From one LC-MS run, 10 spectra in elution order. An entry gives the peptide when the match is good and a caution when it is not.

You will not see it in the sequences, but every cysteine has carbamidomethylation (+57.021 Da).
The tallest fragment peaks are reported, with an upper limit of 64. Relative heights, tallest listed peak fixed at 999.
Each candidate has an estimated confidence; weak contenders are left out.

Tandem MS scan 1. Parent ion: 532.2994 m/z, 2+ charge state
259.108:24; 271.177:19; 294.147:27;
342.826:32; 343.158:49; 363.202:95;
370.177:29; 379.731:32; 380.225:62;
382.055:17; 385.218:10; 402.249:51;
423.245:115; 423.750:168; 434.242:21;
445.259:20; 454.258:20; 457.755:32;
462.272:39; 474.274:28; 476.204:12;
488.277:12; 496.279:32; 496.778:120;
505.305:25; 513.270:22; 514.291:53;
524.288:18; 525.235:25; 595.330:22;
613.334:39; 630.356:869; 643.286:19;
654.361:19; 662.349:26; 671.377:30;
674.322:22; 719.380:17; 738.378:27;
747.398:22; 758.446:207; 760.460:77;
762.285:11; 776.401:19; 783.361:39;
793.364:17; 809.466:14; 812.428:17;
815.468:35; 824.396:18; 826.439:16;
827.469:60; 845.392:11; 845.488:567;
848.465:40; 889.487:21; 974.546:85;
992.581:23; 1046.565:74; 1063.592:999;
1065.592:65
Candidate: AFSKVENLR, 99%
Intensity explained: 72%
Organism: Flavobacterium johnsoniae
Precursor neutral mass: 1062.584 Da
Stretches of unproven order: V5-E6
Peak annotations: 271.177 y2-NH3 | 363.202 FSK internal | 379.731 y6++ | 385.218 y3-NH3 | 402.249 y3 | 423.245 y7++ | 434.242 b4 | 462.272 FSKV internal | 496.778 y8++ | 513.270 y4-H2O | 613.334 y5-NH3 | 630.356 y5 | 662.349 b6 | 758.446 y6 | 776.401 b7 | 827.469 y7-H2O | 845.488 y7 | 889.487 b8 | 974.546 y8-H2O | 1063.592 p

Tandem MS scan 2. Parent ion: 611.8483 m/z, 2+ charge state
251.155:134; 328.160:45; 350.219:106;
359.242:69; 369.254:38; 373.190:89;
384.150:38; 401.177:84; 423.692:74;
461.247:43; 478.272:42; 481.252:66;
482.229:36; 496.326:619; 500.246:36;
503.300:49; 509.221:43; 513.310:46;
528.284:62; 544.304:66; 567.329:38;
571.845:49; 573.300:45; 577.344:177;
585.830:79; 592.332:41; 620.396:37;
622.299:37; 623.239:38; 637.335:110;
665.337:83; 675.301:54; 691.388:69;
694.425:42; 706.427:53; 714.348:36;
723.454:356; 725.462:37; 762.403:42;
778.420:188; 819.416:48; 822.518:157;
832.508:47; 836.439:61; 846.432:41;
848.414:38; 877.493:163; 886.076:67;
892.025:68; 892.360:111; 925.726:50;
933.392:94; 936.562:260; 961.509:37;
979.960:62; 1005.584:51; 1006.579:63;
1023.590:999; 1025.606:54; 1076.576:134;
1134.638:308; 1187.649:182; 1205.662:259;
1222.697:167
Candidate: AQSNVNIHLVK, 99%
Intensity explained: 50%
Precursor neutral mass: 1221.682 Da
Stretches of unproven order: A1-Q2, N6-I7, H8-V10
Peak annotations: 328.160 NVN internal | 350.219 HLV internal | 384.150 b4-NH3 | 401.177 b4 | 482.229 b5-H2O | 496.326 y4 | 500.246 b5 | 503.300 y9-H2O++ | 567.329 y10-H2O++ | 706.427 y6-NH3 | 723.454 y6 | 822.518 y7 | 846.432 b8-H2O | 936.562 y8 | 1005.584 y9-H2O | 1006.579 y9-NH3 | 1023.590 y9 | 1076.576 b10 | 1134.638 y10-NH3

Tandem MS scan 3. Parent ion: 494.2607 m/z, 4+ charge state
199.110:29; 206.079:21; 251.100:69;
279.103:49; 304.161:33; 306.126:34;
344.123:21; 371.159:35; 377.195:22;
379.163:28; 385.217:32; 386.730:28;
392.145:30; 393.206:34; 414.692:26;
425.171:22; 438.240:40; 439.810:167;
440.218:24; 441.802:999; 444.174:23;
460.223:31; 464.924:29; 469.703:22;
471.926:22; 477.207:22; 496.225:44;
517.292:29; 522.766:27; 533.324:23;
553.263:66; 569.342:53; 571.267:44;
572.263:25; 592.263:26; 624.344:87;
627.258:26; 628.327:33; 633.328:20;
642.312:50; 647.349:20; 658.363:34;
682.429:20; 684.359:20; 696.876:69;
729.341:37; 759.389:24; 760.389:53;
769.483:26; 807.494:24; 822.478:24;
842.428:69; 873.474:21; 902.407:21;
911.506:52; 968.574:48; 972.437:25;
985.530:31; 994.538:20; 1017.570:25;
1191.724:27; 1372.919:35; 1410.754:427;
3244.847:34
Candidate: ATDYIPESEKASIIAHTK, 90%
Intensity explained: 20%
Precursor neutral mass: 1973.014 Da
Stretches of unproven order: A1-I5, P6-E9, K10-S12, I14-A15, H16-K18
Peak annotations: 385.217 y3 | 438.240 y4-H2O | 569.342 y5 | 682.429 y6 | 696.876 y13-H2O++ | 822.478 y8-H2O | 968.574 y9 | 1410.754 y13

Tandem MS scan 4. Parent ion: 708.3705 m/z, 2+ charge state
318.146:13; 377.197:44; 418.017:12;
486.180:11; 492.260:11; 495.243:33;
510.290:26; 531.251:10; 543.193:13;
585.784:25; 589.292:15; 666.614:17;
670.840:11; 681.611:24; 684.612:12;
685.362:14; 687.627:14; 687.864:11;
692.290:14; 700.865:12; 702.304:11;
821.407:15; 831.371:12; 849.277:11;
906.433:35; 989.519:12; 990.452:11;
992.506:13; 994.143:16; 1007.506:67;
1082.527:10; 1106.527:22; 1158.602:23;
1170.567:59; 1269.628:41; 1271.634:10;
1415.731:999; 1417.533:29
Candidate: YGRPIFGDTYVK, 90%
Intensity explained: 77%
Organism: Flavobacterium johnsoniae
Precursor neutral mass: 1414.726 Da
Stretches of unproven order: Y1-R3, P4-D8
Peak annotations: 377.197 b3 | 495.243 b9-H2O++ | 510.290 y4 | 585.784 b10++ | 906.433 b8 | 990.452 b9-NH3 | 1007.506 b9 | 1170.567 b10 | 1269.628 b11 | 1415.731 p

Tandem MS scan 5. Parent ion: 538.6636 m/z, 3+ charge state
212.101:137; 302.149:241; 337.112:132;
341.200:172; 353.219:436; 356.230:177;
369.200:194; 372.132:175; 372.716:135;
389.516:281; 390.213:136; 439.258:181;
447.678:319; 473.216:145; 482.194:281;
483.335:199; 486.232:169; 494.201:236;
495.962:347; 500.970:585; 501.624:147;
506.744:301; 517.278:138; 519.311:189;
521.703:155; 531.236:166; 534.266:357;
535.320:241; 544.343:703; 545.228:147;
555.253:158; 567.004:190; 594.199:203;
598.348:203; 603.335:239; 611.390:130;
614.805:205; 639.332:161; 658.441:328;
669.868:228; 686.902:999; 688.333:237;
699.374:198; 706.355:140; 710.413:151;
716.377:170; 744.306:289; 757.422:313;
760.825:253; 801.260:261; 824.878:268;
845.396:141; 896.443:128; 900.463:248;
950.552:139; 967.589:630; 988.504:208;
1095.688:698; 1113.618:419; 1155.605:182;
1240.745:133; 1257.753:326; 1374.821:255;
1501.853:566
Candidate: LKNYKPNVIGLNLK, 90%
Intensity explained: 24%
Precursor neutral mass: 1612.969 Da
Stretches of unproven order: P6-I9, G10-L11, N12-K14
Peak annotations: 356.230 b3 | 500.970 y13+++ | 544.343 y5 | 686.902 y12++ | 967.589 y9 | 1095.688 y10 | 1240.745 b11

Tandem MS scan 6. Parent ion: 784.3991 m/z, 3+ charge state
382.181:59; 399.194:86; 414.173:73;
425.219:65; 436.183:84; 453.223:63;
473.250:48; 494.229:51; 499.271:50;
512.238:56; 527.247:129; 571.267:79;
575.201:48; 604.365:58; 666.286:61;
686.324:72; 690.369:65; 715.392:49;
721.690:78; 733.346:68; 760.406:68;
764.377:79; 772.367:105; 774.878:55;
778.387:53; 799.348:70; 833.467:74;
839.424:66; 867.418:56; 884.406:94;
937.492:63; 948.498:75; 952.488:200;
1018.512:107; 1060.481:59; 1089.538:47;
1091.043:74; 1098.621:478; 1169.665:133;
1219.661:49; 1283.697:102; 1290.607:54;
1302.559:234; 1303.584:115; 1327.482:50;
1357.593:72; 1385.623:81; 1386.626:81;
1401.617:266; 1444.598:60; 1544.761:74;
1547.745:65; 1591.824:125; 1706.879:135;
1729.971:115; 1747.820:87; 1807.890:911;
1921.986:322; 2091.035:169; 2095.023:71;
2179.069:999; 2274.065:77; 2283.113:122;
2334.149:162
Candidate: ATSGNLTDDEKASLDTQLSSAVK, 90%
Intensity explained: 37%
Organism: Flavobacterium johnsoniae
Precursor neutral mass: 2350.175 Da
Stretches of unproven order: A1-T2, S3-L6, T7-D8, D9-K11, A12-L14, T16-Q17, L18-K23
Peak annotations: 527.247 b6-NH3 | 604.365 y6 | 715.392 y7-NH3 | 778.387 p-H2O+++ | 833.467 y8 | 948.498 y9 | 952.488 y18-NH3++ | 1219.661 y12 | 1386.626 b14-NH3 | 1591.824 y15 | 1747.820 b17 | 1807.890 y17 | 2179.069 y21

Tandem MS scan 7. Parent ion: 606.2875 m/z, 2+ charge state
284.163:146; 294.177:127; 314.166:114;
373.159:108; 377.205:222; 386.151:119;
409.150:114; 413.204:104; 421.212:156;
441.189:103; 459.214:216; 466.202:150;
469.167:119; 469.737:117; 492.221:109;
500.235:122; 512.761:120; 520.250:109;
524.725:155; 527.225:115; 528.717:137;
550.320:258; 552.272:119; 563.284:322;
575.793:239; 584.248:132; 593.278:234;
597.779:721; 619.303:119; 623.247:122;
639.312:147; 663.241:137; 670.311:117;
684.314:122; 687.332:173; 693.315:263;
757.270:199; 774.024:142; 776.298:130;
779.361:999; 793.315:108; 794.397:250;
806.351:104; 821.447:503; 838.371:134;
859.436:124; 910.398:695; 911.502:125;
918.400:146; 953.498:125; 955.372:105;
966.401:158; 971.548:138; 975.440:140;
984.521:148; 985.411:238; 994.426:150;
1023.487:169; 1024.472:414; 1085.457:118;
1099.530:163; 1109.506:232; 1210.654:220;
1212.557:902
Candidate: TSLMSEWETK, 99%
Intensity explained: 26%
Precursor neutral mass: 1210.560 Da
Stretches of unproven order: T1-S2, E8-K10
Peak annotations: 284.163 b3-H2O | 377.205 y3 | 520.250 b5 | 563.284 y4 | 597.779 p-NH3++ | 779.361 y6 | 910.398 y7 | 1023.487 y8

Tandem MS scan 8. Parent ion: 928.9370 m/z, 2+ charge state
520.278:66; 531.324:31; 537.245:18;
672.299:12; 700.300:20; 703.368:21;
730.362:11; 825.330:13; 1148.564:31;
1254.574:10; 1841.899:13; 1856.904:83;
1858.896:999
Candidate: YDDTTIDQNTGLPFEK, 60%
Precursor neutral mass: 1855.859 Da
Peak annotations: 520.278 y4 | 1148.564 y10

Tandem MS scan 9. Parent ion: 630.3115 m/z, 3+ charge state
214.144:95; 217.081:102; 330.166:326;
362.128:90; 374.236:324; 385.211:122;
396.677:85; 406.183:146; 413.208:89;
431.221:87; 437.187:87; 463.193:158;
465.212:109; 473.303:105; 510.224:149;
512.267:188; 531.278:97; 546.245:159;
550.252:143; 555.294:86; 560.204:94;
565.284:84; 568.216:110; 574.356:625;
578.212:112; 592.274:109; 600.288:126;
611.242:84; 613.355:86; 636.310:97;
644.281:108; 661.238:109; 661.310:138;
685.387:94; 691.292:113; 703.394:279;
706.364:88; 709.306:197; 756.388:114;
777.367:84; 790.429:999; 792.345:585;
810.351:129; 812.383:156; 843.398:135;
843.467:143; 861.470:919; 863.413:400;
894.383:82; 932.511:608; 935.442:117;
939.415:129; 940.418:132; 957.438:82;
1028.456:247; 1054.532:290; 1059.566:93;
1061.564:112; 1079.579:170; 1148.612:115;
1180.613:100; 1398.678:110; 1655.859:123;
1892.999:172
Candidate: SELTDYTFAASETVLNK, 99%
Intensity explained: 59%
Precursor neutral mass: 1887.913 Da
Stretches of unproven order: S1-E2, L15-K17
Peak annotations: 217.081 b2 | 330.166 b3 | 374.236 y3 | 413.208 b4-H2O | 431.221 b4 | 473.303 y4 | 531.278 y10-H2O++ | 546.245 b5 | 574.356 y5 | 685.387 y6-H2O | 691.292 b6-H2O | 703.394 y6 | 709.306 b6 | 790.429 y7 | 792.345 b7-H2O | 810.351 b7 | 843.467 y8-H2O | 861.470 y8 | 932.511 y9 | 939.415 b8-H2O | 940.418 b8-H2O isotope | 957.438 b8 | 1028.456 b9 | 1061.564 y10-H2O | 1079.579 y10 | 1180.613 y11

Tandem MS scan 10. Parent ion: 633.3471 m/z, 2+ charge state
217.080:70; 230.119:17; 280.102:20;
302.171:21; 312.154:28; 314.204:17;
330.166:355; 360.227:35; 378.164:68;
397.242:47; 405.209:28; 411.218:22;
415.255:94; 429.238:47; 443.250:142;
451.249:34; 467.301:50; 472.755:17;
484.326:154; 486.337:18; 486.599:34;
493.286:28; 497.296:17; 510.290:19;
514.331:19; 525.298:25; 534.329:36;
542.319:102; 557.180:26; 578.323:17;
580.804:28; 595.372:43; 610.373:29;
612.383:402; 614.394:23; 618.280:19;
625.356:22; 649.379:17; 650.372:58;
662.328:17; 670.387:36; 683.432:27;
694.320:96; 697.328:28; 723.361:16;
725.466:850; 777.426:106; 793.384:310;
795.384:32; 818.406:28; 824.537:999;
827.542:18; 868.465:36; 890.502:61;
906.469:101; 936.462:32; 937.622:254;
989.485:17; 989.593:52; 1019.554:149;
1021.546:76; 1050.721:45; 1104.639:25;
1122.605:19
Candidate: VFLLVENFER, 90%
Intensity explained: 12%
Organism: Flavobacterium johnsoniae
Precursor neutral mass: 1264.680 Da
Stretches of unproven order: V1-F2, E6-R10
Peak annotations: 360.227 b3 | 694.320 y5 | 793.384 y6 | 906.469 y7 | 1019.554 y8
Likely also present: TDLIVIQPLVR, 2+, precursor 633.89. Ions: 217.080 b2 | 330.166 b3 | 443.250 b4 | 484.326 y4 | 542.319 b5 | 612.383 y5 | 725.466 y6 | 824.537 y7 | 937.622 y8

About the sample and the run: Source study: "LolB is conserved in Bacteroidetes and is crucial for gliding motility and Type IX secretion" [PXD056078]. Sample from Flavobacterium johnsoniae. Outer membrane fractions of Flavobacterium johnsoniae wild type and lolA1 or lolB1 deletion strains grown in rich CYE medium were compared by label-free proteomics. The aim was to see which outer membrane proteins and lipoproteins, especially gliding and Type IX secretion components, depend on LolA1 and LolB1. Digestion of the proteins employed trypsin. The instrument in this experiment was timsTOF Pro.